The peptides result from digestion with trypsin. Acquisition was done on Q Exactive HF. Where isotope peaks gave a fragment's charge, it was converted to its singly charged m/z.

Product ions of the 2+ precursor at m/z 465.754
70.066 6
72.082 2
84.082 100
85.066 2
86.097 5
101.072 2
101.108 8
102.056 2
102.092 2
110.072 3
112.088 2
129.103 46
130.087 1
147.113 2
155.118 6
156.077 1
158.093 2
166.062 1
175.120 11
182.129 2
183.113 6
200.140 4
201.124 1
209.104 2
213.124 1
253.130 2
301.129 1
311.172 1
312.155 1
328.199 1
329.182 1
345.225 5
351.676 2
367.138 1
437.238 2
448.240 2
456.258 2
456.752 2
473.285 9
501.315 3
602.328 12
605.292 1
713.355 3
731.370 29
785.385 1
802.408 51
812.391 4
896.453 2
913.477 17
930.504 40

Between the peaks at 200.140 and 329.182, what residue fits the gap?
Gap 129.042: glutamate (E), residue mass 129.043.

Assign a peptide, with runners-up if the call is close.
KAEEQGLR (prob. 0.99)

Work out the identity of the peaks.
175.120 = y1, 345.225 = y3, 473.285 = y4, 602.328 = y5, 731.370 = y6, 802.408 = y7, 200.140 = b2, 329.182 = b3, 158.093 = y1-NH3, 328.199 = y3-NH3, 456.258 = y4-NH3, 713.355 = y6-H2O, 785.385 = y7-NH3, 182.129 = b2-H2O, 183.113 = b2-NH3, 311.172 = b3-H2O, 312.155 = b3-NH3, 101.108 = a1, 456.752 = precursor-H2O^2+, 930.504 = precursor, 84.082 = imm. K-NH3, 86.097 = imm. L/I, 101.072 = imm. Q, 102.056 = imm. E, 112.088 = imm. R-NH3

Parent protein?
Ketol-acid reductoisomerase (NADP(+)) (ilvC, A0ABY3YYL1), residues 56 to 63.

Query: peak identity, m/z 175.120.
For m/z 175.120, the assignment is y1: the last residue (R), charge 1+.